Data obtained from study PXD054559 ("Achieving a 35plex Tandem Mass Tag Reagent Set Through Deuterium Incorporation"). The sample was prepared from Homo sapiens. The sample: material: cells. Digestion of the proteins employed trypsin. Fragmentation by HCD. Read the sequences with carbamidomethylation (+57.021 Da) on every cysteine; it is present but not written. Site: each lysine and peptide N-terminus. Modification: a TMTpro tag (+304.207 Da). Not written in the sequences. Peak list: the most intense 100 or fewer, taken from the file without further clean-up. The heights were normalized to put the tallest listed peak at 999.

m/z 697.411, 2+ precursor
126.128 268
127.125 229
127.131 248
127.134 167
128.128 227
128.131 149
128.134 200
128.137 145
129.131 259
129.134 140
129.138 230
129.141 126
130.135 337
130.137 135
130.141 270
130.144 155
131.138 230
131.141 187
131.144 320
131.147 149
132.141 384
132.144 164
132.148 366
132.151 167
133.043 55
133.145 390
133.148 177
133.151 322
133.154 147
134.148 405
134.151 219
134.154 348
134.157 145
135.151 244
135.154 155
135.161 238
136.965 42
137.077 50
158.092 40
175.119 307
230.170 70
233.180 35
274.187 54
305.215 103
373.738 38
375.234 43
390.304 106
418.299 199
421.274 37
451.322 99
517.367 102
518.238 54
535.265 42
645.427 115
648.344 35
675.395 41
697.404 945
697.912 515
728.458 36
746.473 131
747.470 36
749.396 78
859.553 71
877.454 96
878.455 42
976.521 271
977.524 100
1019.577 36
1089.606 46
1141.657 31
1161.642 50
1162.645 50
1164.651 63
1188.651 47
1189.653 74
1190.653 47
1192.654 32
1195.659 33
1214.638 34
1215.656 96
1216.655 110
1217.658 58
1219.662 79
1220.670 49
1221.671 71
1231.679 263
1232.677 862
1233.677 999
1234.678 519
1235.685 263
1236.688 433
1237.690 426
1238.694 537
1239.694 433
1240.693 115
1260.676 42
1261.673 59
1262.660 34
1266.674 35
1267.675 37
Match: IVQTLCTVR [firm]
Theoretical neutral mass: 1392.8084 Da
Share of listed intensity explained: 56%
Bonds covered: 8 of 8
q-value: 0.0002
From protein: Atypical kinase COQ8B, mitochondrial (COQ8B, Q96D53)
Position in protein: 142-150
Organism: Homo sapiens
Observed mass: 1392.807 Da
Order taken from the database: none
Labelled peaks: 175.119 is y1, 274.187 is y2, 375.234 is y3, 535.265 is y4, 648.344 is y5, 749.396 is y6, 877.454 is y7, 976.521 is y8, 418.299 is b1, 517.367 is b2, 645.427 is b3, 746.473 is b4, 859.553 is b5, 1019.577 is b6, 158.092 is y1-NH3, 518.238 is y4-NH3, 728.458 is b4-H2O, 390.304 is a1, 133.043 is imm. C(cam), 305.215 is intact tag, 126.128 is reporter, 127.125 is reporter, 127.131 is reporter, 127.134 is reporter, 128.128 is reporter, 128.131 is reporter, 128.134 is reporter, 128.137 is reporter, 129.131 is reporter, 129.134 is reporter, 129.138 is reporter, 129.141 is reporter, 130.135 is reporter, 130.137 is reporter, 130.141 is reporter, 130.144 is reporter, 131.138 is reporter, 131.141 is reporter, 131.144 is reporter, 131.147 is reporter, 132.141 is reporter, 132.144 is reporter, 132.148 is reporter, 132.151 is reporter, 133.145 is reporter, 133.148 is reporter, 133.151 is reporter, 133.154 is reporter, 134.148 is reporter, 134.151 is reporter, 134.154 is reporter, 134.157 is reporter, 135.151 is reporter, 135.154 is reporter, 135.161 is reporter, 747.470 is b4 isotope, 878.455 is y7 isotope, 977.524 is y8 isotope